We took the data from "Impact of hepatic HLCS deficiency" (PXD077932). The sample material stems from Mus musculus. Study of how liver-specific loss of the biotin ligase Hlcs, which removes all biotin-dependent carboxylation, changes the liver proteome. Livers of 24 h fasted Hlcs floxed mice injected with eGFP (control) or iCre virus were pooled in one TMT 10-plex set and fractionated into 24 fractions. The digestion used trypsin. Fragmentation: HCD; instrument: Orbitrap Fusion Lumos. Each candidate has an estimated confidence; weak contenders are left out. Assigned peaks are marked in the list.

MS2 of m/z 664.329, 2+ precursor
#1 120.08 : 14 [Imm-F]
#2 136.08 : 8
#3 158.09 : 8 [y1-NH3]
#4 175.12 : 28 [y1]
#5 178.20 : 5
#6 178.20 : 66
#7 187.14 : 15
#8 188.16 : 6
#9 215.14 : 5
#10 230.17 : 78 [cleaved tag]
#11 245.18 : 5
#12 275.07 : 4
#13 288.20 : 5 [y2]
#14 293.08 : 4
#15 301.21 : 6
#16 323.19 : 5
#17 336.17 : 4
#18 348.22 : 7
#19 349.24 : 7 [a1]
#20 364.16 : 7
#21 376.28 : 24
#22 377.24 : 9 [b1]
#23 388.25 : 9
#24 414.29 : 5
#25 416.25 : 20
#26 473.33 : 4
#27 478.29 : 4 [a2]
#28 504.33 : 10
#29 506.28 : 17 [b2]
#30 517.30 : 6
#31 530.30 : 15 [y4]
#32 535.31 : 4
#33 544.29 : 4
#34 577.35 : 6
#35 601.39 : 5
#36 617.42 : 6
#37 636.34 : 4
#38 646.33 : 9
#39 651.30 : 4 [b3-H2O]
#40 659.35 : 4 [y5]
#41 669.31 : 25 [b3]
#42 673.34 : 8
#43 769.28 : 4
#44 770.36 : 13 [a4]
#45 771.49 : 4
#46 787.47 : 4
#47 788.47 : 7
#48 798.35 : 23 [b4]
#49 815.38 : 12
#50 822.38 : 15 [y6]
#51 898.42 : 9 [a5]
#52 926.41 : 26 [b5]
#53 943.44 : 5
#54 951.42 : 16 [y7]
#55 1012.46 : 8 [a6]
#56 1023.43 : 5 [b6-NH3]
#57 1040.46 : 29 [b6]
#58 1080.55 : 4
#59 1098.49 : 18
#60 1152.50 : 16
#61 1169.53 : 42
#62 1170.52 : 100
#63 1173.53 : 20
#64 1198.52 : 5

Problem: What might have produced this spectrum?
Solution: [+229.1629]-FEM[+31.9898]EQNLR, probability 90%